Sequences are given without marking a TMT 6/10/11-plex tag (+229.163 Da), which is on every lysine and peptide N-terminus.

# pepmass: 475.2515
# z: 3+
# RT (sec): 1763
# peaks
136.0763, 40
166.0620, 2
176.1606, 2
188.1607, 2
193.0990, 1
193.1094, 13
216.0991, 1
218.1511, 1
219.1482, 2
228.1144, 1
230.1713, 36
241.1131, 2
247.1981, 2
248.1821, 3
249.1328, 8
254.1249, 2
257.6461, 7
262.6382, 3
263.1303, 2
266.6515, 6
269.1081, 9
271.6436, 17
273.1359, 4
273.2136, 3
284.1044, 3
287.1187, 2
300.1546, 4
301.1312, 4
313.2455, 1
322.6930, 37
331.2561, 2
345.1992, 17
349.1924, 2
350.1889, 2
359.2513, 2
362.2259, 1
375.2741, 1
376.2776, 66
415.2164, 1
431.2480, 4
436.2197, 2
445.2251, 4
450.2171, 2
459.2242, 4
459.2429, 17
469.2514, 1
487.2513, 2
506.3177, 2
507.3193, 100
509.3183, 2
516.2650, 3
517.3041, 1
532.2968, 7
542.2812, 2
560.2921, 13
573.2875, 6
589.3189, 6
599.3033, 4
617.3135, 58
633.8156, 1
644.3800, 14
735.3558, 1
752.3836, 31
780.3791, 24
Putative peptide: DNTGYHMK 99%
Modifications: only the fixed ones; Chemical formula: C56[13C]8H100N14[15N]2O18S; Monoisotopic mass: 1422.7331 Da; Mass error: -0.3 ppm; Cleavages seen: 7 of 7; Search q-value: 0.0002; Stretches of unproven order: none
Peaks accounted for: 376.2776: y1, 507.3193: y2, 644.3800: y3, 322.6930: y3²⁺, 345.1992: b1, 459.2429: b2, 560.2921: b3, 617.3135: b4, 780.3791: b5, 459.2242: b6²⁺, 359.2513: y1-NH3, 542.2812: b3-H2O, 599.3033: b4-H2O, 450.2171: b6-H2O²⁺, 431.2480: a2, 532.2968: a3, 589.3189: a4, 752.3836: a5, 469.2514: precursor-H2O³⁺, 216.0991: internal-NT, 241.1131: internal-HM-CO, 269.1081: internal-HM, 273.1359: internal-YH-CO, 301.1312: internal-YH, 136.0763: imm Y, 230.1713: whole tag

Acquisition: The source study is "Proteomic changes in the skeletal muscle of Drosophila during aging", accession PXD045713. The specimen is from Drosophila melanogaster. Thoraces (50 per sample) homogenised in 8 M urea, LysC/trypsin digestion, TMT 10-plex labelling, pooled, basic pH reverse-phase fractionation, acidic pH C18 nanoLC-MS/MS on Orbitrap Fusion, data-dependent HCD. Sample details: run type: fraction series; strain: w1118; material: thorax (skeletal muscle), male; mixed conditions: age 1 week and 8 weeks; fraction: 13. enzyme=trypsin. Mass spectrometer: Orbitrap Fusion. Fragmentation method: HCD.